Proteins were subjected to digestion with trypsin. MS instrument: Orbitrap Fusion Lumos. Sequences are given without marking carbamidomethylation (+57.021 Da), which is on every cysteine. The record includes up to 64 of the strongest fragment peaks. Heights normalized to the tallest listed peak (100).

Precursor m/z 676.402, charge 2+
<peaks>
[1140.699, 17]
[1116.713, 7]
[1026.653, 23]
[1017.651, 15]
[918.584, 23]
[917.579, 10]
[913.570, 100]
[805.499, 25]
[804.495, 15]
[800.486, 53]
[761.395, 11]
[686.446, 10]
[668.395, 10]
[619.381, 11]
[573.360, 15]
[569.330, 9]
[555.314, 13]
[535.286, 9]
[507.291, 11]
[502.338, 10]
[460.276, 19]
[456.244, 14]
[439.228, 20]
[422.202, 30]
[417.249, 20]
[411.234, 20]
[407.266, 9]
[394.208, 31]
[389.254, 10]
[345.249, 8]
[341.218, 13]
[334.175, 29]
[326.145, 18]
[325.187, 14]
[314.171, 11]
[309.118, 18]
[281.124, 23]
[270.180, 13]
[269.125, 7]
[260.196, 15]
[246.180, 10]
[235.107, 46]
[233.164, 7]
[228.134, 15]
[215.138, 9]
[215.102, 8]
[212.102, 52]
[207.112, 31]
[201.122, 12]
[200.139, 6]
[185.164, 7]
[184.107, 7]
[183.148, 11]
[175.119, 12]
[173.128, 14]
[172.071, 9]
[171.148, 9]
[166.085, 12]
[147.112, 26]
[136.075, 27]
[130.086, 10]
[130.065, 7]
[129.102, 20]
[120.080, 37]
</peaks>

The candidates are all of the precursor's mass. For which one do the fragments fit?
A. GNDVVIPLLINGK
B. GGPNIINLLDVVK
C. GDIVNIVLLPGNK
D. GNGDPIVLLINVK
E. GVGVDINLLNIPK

B, i.e. GGPNIINLLDVVK. b and y ion matches: 2 for A, 14 for B, 1 for C, 3 for D and 1 for E.

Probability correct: 99%
Peak identities: 913.570: y8+ | 800.486: y7+ | 212.102: b3+ | 422.202: b5-NH3+ | 147.112: y1+ | 1026.653: y9+ | 129.102: y1-H2O+ | 411.234: a5+ | 439.228: b5+ | 460.276: y4+ | 326.145: b4+ | 309.118: b4-NH3+ | 1140.699: y10+ | 573.360: y5+ | 325.187: int(PNI) | 456.244: int(NLLD) | 341.218: int(NII) | 314.171: int(DVV) | 619.381: y11++ | 246.180: y2+ | 130.086: y1-NH3+ | 686.446: y6+ | 535.286: b6-NH3+ | 345.249: y3+ | 269.125: int(GPN) | 184.107: a3+